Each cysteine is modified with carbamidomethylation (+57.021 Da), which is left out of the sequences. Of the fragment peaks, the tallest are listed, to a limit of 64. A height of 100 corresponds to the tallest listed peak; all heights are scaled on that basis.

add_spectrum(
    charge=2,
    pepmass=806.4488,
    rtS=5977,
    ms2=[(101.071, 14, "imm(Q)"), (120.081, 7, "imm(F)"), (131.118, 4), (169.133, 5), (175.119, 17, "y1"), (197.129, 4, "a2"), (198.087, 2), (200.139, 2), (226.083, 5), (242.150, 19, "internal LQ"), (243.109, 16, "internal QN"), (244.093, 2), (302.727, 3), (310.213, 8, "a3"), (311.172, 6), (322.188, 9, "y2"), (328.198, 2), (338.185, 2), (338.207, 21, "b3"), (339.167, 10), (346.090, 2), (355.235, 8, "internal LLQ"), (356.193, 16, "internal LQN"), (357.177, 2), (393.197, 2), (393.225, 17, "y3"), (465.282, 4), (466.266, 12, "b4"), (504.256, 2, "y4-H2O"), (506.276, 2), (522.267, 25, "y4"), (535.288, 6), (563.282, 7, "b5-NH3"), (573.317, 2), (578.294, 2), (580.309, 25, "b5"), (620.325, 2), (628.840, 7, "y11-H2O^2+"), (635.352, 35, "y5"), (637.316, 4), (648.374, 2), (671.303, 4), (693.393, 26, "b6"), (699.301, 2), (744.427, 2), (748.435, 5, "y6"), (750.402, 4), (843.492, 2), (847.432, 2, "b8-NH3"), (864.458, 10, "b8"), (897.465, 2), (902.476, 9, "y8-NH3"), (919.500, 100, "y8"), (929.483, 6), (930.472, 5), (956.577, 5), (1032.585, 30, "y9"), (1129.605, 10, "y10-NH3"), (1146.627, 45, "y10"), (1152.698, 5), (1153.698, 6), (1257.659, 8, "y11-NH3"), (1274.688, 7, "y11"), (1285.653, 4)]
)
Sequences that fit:
1) (pyro)-QLLQNINGIIEAFR, probability 0.99
Precursor mass error: +3.1 ppm
Share of listed intensity explained: 81%
Backbone bonds with an ion: 10 of 13
From protein: Cornulin (CRNN, Q9UBG3)
Protein positions: 3-16

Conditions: The sample was obtained from Homo sapiens. Conditions of this sample: material: saliva; clinical group: healthy; fraction: 3. Fragmentation used: HCD.